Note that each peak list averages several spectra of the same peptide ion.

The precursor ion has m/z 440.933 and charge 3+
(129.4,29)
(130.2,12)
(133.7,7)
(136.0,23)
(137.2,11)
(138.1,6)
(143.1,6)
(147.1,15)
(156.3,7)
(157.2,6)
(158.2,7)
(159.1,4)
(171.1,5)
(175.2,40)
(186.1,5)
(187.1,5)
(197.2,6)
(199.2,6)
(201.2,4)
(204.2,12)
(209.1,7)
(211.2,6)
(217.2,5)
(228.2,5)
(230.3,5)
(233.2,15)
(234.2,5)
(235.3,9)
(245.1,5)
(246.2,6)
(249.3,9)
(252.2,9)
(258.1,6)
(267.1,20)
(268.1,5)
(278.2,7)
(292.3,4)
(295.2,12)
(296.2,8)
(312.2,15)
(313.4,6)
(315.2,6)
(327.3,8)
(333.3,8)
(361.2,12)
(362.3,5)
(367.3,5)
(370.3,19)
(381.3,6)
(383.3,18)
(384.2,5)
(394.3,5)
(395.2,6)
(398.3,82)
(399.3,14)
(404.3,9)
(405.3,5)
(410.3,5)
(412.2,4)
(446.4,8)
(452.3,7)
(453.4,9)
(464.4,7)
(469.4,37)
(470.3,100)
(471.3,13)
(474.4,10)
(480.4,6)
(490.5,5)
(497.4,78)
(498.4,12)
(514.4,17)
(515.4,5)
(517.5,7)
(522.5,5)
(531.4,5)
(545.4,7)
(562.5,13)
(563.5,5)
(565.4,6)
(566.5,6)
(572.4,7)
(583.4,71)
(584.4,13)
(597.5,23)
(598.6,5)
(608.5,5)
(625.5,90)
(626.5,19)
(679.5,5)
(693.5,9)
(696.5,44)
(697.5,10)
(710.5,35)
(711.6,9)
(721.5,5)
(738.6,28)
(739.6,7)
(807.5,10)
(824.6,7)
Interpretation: RVAAVQLLSAHR (0.99)
Chemical formula: C57H101N21O15
Calculated mass: 1319.7786 Da
Backbone bonds with an ion: 9 of 11
Labelled peaks:
- y1, 175.2
- y2, 312.2
- y3, 383.3
- y4, 470.3
- y5, 583.4
- y6, 696.5
- y6^3, 233.2
- y7, 824.6
- b3, 327.3
- b4, 398.3
- b5, 497.4
- b5^2, 249.3
- b6, 625.5
- b7, 738.6
- y1-NH3, 158.2
- y2-NH3, 295.2
- y4-H2O, 452.3
- y7-NH3, 807.5
- b4-NH3, 381.3
- b5-NH3, 480.4
- y8-H2O^2 or y4-NH3, 453.4
- a5 or b9^2, 469.4
- y3 iso1, 384.2
- b4 iso1, 399.3
- y4 iso1, 471.3
- b5 iso1, 498.4
- y5 iso1, 584.4
- b6 iso1, 626.5
- y6 iso1, 697.5
- b7 iso1, 739.6

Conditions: Species of origin: Zea mays. Frag. method: HCD. Low-resolution MS/MS; allow 0.5 m/z on fragment masses.